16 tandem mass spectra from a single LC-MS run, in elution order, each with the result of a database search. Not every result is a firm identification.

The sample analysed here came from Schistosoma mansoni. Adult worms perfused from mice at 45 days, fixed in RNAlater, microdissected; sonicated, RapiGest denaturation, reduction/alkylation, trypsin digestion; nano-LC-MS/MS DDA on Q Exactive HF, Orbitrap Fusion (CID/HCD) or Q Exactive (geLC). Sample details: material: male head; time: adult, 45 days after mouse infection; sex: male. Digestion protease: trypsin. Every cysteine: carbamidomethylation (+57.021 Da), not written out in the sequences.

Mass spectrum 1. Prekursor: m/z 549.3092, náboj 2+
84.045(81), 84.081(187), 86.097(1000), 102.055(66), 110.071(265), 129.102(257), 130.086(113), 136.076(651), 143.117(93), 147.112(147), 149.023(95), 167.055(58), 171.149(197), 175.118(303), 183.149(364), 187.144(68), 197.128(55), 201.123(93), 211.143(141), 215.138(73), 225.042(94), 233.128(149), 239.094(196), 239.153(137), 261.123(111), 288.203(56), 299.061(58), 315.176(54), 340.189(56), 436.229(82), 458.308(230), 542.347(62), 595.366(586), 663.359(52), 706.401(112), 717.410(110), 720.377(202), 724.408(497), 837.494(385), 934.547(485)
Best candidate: YPIEHGIIR - 99%
Fragment matches: Imm-E-H2O 84.045; Imm-L/I 86.097; Imm-E 102.055; Imm-H 110.071; Imm-Y 136.076; y1 175.118; internal PI-CO 183.149; internal PI 211.143; a2 233.128; b2 261.123; y2 288.203; internal PIE 340.189; y4 458.308; y5 595.366; y6-H2O 706.401; y6 724.408; y7 837.494; y8 934.547

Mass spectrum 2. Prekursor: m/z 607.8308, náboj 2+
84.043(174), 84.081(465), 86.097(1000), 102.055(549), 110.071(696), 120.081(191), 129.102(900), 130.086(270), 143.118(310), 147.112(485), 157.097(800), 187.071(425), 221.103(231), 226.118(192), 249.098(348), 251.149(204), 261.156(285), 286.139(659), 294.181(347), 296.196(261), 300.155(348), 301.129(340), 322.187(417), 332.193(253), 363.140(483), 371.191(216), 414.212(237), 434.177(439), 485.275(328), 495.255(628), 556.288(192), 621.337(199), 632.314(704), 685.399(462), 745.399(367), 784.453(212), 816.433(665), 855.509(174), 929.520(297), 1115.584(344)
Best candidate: VGELALHYANK - 99%
Fragment matches: Imm-E-H2O 84.043; Imm-K-NH3 84.081; Imm-L/I 86.097; Imm-E 102.055; Imm-H 110.071; a2 129.102; y1-NH3 130.086; y1 147.112; b2 157.097; internal GE 187.071; internal LH 251.149; y2 261.156; b3 286.139; internal GEL 300.155; internal HY 301.129; internal ALH 322.187; y3 332.193; internal GELA 371.191; internal LHY 414.212; y4 495.255; y5 632.314; y6 745.399; y7 816.433; y8 929.520; y10 1115.584

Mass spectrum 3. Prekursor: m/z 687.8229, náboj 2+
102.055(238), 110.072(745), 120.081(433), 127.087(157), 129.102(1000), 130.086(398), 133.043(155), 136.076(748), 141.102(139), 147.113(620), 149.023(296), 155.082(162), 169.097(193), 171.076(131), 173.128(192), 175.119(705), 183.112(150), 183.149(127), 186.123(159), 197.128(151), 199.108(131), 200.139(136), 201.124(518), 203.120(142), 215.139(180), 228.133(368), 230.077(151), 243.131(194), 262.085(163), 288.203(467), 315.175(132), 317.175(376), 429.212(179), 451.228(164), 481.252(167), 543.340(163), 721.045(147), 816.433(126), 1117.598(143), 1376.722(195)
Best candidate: INVYYNEAM[+15.9949]GGK - 60%; something else - 40%
Fragment matches: Imm-E 102.055; y1-H2O 129.102; y1-NH3 130.086; Imm-Y 136.076; y1 147.113; y2-H2O 186.123; a2 200.139; b2 228.133; internal M[+15.9949]GG 262.085

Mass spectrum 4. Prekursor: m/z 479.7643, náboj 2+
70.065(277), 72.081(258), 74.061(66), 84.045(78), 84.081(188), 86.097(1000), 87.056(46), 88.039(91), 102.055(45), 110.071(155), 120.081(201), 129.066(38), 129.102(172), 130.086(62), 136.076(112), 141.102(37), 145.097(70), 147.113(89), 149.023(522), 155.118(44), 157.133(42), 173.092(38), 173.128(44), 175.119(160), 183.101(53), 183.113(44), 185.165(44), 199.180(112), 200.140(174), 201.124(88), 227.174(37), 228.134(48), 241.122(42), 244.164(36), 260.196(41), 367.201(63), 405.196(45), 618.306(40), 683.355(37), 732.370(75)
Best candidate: NLINDELK - 95%
Fragment matches: Imm-E-H2O 84.045; Imm-K-NH3 84.081; Imm-L/I 86.097; a1 87.056; Imm-D 88.039; Imm-E 102.055; y1-H2O 129.102; y1-NH3 130.086; y1 147.113; a2 200.140; b2 228.134; y2 260.196; y5 618.306

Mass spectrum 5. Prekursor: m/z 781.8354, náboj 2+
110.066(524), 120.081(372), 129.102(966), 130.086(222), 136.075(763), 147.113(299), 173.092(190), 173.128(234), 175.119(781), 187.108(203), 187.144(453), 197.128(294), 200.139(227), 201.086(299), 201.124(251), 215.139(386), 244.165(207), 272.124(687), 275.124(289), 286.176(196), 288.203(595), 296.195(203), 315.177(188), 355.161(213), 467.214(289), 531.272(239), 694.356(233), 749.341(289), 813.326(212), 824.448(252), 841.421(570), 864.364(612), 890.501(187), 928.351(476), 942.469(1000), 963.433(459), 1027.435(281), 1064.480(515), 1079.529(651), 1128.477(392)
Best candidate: VGDVTVDM[+15.9949]M[+15.9949]YGGMR - 45%; VGDVTVDMM[+15.9949]YGGM[+15.9949]R - 5%; VGDVTVDM[+15.9949]MYGGM[+15.9949]R - 5%; something else - 45%
Too few site-determining ions to place the modification firmly.
Fragment matches for the first candidate: a2 129.102; Imm-Y 136.075; y1 175.119; b3 272.124; y9-CH4SO 1027.435; y10-CH4SO 1128.477

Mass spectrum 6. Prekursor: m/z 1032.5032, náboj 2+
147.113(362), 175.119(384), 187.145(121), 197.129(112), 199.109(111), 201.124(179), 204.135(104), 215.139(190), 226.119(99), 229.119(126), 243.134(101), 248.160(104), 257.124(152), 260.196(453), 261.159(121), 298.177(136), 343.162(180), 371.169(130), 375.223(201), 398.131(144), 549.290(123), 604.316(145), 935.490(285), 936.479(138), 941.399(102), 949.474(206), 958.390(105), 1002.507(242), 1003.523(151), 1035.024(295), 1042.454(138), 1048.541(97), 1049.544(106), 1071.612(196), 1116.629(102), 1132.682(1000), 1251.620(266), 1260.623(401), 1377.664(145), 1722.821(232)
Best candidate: EGNDLYHEM[+15.9949]ITTGVIDLK - 60%; something else - 40%
Fragment matches: y1 147.113; y2 260.196; y3 375.223; b4-H2O 398.131; b8 958.390

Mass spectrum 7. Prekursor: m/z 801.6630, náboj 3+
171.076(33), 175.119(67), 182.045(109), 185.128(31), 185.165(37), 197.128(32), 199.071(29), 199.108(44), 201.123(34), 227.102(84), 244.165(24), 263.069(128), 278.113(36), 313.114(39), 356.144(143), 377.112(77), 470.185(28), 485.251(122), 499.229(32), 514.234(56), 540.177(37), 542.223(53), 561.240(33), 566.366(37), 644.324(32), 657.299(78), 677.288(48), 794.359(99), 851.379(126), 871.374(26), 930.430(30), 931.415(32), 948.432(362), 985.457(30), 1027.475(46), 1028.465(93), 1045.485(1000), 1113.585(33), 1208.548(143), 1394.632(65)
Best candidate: DM[+15.9949]NYNPEEWYPPGHGDFYR - 99%
Fragment matches: y1 175.119; b2-CH4SO 199.071; internal PE-CO 199.108; internal PE 227.102; b2 263.069; internal NY 278.113; b3-CH4SO 313.114; internal PEE 356.144; b3 377.112; internal NPEE 470.185; y3 485.251; b4 540.177; internal PEEW 542.223; internal PPGHGD 561.240; y5 657.299; y6 794.359; y7 851.379; y8-H2O 930.430; y8 948.432; y9-H2O 1027.475; y9-NH3 1028.465; y9 1045.485; y10 1208.548; y11 1394.632

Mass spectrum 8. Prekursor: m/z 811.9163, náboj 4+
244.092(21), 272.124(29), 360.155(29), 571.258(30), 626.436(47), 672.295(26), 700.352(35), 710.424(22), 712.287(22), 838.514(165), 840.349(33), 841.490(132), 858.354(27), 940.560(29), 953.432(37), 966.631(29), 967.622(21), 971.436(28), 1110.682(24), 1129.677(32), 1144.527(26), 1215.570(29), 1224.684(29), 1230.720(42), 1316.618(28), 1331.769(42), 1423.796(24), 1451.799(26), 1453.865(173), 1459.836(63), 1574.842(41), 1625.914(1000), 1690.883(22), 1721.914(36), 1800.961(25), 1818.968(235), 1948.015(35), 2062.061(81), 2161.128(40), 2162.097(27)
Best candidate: GETGGGDGVQILVNEPFDQTTYKPDRPLLK - 90%
Fragment matches: internal DGV 272.124; internal PFD 360.155; y5 626.436; b9-H2O 712.287; y7 838.514; b10-H2O 840.349; b10 858.354; b11-H2O 953.432; b11 971.436; y9 1129.677; y10 1230.720; y11 1331.769; y12 1459.836; y13 1574.842; y14 1721.914; y15-H2O 1800.961; y15 1818.968; y16 1948.015; y17 2062.061; y18 2161.128

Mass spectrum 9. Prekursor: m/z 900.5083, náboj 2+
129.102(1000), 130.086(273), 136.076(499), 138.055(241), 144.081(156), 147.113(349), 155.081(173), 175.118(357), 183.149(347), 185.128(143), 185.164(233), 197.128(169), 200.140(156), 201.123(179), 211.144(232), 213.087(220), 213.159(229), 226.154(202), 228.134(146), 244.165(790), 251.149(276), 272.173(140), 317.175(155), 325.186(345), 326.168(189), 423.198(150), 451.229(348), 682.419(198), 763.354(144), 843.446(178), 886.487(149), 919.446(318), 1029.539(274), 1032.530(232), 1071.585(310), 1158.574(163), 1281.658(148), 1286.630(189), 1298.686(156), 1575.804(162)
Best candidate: YKPINLGQGFPDILPK - 90%
Fragment matches: y1-H2O 129.102; y1-NH3 130.086; Imm-Y 136.076; y1 147.113; y2-H2O 226.154; y2 244.165; internal PIN 325.186; internal PDI 326.168; y6 682.419; y8 886.487; y10 1071.585; y12-NH3 1281.658; y12 1298.686

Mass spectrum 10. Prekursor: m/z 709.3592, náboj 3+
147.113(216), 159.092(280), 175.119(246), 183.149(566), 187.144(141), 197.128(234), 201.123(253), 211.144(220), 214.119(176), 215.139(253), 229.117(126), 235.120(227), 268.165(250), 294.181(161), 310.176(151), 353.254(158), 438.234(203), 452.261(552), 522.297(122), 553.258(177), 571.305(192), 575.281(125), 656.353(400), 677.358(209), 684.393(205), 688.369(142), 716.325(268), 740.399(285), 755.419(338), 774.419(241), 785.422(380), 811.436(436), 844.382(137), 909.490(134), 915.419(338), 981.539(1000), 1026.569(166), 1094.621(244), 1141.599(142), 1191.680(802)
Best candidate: DKDVIILGEEVAQYDGAYK - 99%
Fragment matches: y1 147.113; y2 310.176; y4 438.234; y5 553.258; b5 571.305; b6 684.393; y6 716.325; y7 844.382; y8 915.419
Probable second peptide in the scan: VKPIGIAFADIFK/2 at m/z 709.92, with y2 294.181; y6 740.399; y7 811.436; y9 981.539; y10 1094.621; y11 1191.680

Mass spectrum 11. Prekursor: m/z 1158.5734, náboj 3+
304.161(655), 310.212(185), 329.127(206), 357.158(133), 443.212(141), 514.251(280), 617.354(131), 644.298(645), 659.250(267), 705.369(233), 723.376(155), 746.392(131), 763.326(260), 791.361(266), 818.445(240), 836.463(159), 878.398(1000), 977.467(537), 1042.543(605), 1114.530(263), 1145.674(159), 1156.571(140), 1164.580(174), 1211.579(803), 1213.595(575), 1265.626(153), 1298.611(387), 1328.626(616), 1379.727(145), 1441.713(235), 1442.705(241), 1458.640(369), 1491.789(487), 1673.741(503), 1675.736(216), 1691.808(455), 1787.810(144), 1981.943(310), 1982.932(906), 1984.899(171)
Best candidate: VSCPVIGGHSGITILPVISQCSPHVSFPQDER - 90%
Fragment matches: y2 304.161; internal PVI 310.212; b3-H2O 329.127; internal CPV 357.158; y5 644.298; y6 791.361; y7 878.398; y8 977.467; y9 1114.530; b12 1164.580; y10 1211.579; b13 1265.626; y11 1298.611; y12 1458.640; b15 1491.789; y14 1673.741; y17 1982.932

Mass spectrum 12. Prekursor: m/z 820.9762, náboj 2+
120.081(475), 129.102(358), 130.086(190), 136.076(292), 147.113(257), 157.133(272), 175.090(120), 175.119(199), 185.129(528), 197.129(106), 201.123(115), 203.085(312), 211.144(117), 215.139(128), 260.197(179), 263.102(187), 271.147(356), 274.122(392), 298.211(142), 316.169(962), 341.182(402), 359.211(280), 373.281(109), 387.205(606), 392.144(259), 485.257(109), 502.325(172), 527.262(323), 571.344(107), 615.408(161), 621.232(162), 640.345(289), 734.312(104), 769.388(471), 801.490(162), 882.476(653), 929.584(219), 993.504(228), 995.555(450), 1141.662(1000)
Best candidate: LAMAIPDKWIELLK - 99%
Fragment matches: y1-H2O 129.102; y1-NH3 130.086; y1 147.113; a2 157.133; internal AM-CO 175.090; b2 185.129; internal AM 203.085; internal IP 211.144; y2 260.197; internal AMA 274.122; b3 316.169; internal PDK 341.182; a4 359.211; y3 373.281; b4 387.205; y4 502.325; internal PDKW 527.262; y5 615.408; internal PDKWI 640.345; internal PDKWIE 769.388; y6 801.490; y7 929.584; y9 1141.662

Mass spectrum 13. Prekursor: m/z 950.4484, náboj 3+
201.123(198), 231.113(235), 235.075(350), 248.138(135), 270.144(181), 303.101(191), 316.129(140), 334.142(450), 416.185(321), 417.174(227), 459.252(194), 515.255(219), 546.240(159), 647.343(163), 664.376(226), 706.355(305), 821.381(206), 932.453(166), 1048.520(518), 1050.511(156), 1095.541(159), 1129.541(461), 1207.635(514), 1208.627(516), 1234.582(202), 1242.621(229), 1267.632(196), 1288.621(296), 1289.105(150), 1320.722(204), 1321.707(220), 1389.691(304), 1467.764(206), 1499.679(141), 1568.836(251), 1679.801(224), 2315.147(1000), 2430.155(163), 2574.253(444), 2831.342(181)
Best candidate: QFGSDGYFIRPTVFADVQDEMSIAR - 90%
Fragment matches: a2 248.138; b3-NH3 316.129; internal FAD 334.142; y6 706.355; y7 821.381; y9 1048.520; y11 1234.582; y20 2315.147; y21 2430.155; y23 2574.253

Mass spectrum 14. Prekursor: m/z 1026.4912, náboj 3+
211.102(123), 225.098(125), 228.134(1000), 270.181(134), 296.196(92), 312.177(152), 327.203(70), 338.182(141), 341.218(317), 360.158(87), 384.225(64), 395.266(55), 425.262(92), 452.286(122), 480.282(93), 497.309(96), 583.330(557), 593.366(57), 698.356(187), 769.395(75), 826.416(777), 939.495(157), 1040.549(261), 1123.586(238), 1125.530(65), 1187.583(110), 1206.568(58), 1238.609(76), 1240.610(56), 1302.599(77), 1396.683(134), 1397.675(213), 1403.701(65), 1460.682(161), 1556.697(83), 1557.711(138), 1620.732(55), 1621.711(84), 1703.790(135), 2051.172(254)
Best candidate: LNIVGLVGSIDNDFCGTDM[+15.9949]TIGADSALHR - 99%
Fragment matches: b2 228.134; internal IVG 270.181; y2 312.177; internal NIV 327.203; b3 341.218; internal NIVG 384.225; y3 425.262; b5-NH3 480.282; b5 497.309; y5 583.330; b6-NH3 593.366; y6 698.356; y7 769.395; y8 826.416; y9 939.495; y10 1040.549; y11-CH4SO 1123.586; y11 1187.583; y12-CH4SO 1238.609; y12 1302.599; y14-CH4SO 1396.683; y14-CH4SO+i 1397.675; y14 1460.682; y16-CH4SO 1703.790

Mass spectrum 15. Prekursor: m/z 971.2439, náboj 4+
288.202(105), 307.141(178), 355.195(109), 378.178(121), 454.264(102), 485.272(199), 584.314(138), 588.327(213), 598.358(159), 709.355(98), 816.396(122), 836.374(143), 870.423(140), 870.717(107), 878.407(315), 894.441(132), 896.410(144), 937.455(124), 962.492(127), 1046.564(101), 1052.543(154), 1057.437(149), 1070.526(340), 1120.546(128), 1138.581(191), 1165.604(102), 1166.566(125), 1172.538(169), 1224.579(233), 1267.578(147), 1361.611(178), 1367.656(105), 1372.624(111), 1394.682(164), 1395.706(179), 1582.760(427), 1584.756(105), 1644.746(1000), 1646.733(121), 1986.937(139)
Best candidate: ALSGGVLPVSAVLADDSVMLTIQPGEHGSTYGGNPLACK - 90%
Fragment matches: y2 307.141; internal PVSA 355.195; y3 378.178; internal PVSAV 454.264; b6 485.272; y5 588.327; b7 598.358; y8 816.396; y17-NH3^2 878.407; y12 1224.579; y13 1361.611; y16 1644.746; y19 1986.937

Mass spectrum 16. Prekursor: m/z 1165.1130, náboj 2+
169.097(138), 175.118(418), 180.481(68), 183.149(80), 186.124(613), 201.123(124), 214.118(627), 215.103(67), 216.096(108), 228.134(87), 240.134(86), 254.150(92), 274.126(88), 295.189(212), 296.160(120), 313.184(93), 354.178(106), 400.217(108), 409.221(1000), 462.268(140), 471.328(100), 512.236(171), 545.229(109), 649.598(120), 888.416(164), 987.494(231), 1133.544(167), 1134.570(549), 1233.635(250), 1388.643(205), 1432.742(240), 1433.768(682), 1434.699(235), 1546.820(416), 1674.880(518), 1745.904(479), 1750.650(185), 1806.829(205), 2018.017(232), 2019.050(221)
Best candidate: NVVSGGAAGALSLVFVYSLDYAR - 90%
Fragment matches: y1 175.118; a2 186.124; b2 214.118; b3-NH3 296.160; b3 313.184; b4 400.217; y3 409.221; y12 1432.742; b18-H2O 1674.880